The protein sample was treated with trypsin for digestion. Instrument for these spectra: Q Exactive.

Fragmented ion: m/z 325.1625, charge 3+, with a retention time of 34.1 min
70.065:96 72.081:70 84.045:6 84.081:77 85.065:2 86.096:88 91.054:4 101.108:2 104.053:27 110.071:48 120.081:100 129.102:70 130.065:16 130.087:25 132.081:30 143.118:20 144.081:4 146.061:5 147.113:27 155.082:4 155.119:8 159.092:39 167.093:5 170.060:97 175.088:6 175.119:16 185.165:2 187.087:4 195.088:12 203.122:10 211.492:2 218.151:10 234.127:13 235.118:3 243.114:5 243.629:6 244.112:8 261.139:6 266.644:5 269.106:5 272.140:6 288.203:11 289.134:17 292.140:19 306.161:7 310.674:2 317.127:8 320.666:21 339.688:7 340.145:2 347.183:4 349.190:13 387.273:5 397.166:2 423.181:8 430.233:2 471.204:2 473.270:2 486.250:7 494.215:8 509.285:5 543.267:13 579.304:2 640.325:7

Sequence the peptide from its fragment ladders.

The precursor sits at m/z 325.1625 with charge 3+, so the neutral mass is 972.466 Da.

Here is the y series, read from the C-terminus and starting from water plus a proton (19.018):
y1 147.113: +128.095 = K
y2 218.151: +71.038 = A
y3 349.190: +131.039 = M
y4 486.250: +137.060 = H
y5 543.267: +57.017 = G
y6 640.325: +97.058 = P
From the final y ion to the whole peptide (MH+): 333.15 = perhaps F + W (order unknown)

So far the sequence reads <333.15>PGHMAK, with masses in place of the unread parts.

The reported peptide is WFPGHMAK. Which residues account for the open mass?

- WF: calculated 333.148, observed 333.15
Calculated mass 972.464 Da; observed 972.466 Da.

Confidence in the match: secure
Ion assignments:
147.113 y1+
218.151 y2+
349.190 y3+
486.250 y4+
243.629 y4++
543.267 y5+
272.140 y5++
640.325 y6+
320.666 y6++
129.102 y1-H2O+
130.087 y1-NH3+
235.118 y4-NH3++
306.161 a2+
292.140 int PGH
340.145 int HMA
397.166 int GHMA
423.181 int PGHM
494.215 int PGHMA
70.065 immonium P
84.081 immonium K-NH3
101.108 immonium K
104.053 immonium M
110.071 immonium H
120.081 immonium F
159.092 immonium W